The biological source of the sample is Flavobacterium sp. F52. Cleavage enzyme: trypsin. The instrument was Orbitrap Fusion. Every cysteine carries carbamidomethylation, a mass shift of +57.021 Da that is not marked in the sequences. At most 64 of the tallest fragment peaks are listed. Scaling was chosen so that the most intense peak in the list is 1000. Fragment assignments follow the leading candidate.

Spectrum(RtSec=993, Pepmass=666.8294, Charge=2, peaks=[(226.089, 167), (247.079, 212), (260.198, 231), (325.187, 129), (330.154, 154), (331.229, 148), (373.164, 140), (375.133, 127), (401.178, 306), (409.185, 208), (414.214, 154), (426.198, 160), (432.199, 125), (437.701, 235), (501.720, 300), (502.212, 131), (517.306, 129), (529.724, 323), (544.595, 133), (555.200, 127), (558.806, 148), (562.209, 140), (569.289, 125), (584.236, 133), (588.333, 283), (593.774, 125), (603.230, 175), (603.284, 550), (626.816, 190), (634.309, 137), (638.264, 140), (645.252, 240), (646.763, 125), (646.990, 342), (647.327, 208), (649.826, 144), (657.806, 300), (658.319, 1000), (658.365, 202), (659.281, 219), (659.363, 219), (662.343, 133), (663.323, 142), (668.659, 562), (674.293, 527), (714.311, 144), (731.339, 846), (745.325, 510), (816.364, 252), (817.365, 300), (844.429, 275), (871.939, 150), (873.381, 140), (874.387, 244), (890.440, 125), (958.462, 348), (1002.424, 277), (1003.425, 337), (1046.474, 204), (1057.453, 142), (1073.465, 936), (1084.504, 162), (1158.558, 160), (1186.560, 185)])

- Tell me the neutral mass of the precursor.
  By the relation M = (m/z − 1.00728) × 2, M is 1331.644 Da.

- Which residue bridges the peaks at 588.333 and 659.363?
  The gap comes to 71.030. The residue that fits is alanine (A), residue mass 71.037.

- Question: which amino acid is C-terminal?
  K (lysine).

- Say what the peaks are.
  260.20 y2, 331.23 y3, 373.16 b6^2, 401.18 b3, 501.72 b9^2, 517.31 y5, 588.33 y6, 593.77 b11^2, 658.32 precursor-NH3^2, 659.36 y7, 674.29 b5, 745.33 b6, 816.36 b7, 873.38 b8, 1002.42 b9, 1003.43 b9 M+1, 1073.47 b10, 1158.56 y11-H2O, 1186.56 b11

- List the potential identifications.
  RDECIAAGEAIK
Est. probability: 99%

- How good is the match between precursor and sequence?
  Computed m/z 666.8325, giving -4.6 ppm error.